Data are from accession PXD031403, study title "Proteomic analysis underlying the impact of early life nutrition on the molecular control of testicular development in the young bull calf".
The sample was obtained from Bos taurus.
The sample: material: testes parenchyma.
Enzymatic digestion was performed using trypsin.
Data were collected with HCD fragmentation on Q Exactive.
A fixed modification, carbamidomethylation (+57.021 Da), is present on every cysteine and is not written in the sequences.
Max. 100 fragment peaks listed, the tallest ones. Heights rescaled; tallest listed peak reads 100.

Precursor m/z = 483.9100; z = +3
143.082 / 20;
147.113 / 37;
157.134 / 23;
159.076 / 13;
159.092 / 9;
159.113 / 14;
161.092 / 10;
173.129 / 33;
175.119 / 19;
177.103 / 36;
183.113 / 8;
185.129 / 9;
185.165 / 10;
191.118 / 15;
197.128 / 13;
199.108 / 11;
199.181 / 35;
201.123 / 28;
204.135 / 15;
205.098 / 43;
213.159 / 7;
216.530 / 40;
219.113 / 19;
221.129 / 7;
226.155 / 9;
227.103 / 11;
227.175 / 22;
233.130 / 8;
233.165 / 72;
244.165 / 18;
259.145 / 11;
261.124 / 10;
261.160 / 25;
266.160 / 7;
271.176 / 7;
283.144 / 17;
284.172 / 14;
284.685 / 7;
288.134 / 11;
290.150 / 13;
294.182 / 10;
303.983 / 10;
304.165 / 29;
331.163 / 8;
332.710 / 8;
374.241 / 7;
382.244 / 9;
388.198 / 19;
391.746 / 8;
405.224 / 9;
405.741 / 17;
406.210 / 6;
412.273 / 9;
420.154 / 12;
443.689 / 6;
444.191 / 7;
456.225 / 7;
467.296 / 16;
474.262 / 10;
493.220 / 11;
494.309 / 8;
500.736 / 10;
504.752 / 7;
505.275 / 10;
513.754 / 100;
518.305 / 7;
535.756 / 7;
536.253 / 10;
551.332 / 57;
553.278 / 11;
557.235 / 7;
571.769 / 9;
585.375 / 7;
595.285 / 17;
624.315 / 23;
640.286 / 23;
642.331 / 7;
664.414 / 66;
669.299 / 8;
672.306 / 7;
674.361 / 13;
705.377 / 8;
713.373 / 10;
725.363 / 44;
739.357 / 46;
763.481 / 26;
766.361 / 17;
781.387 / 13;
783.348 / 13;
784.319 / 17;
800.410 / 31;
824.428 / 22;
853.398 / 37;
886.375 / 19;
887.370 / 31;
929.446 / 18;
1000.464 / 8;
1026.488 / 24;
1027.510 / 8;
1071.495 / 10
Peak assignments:
ion	m/z
y1+ +K	147.113
y2+ +P	244.165
y4+ +FN	505.275
y5+ +H	642.331
y6+ +A	713.373
y7+ +S	800.410
y8+ +E	929.446
y9+ +P	1026.488
y9++	513.754
y10++ +Y	595.285
b2+ +LF	261.160
y2-H2O+	226.155
y8-H2O++	456.225
y9-H2O++	504.752
b3-H2O+	406.210
a2+	233.165
p++	725.363
int PESAHF	669.299
Best match: LFYPESAHFNPK - 99%
Chemical formula: C70H96N16O18 | Explained intensity: 25% | Protein's organism: Bos taurus | Precursor neutral mass: 1448.708 Da | Residues the ladder does not order: L1-F2, F9-N10
Probable second peptide in the scan: GFVLGPIHK (2+, m/z 484.29): b2+ 205.098, y2+ 284.172, b3+ 304.165, y4+ 494.309, y5+ 551.332, y6+ 664.414, y7+ 763.481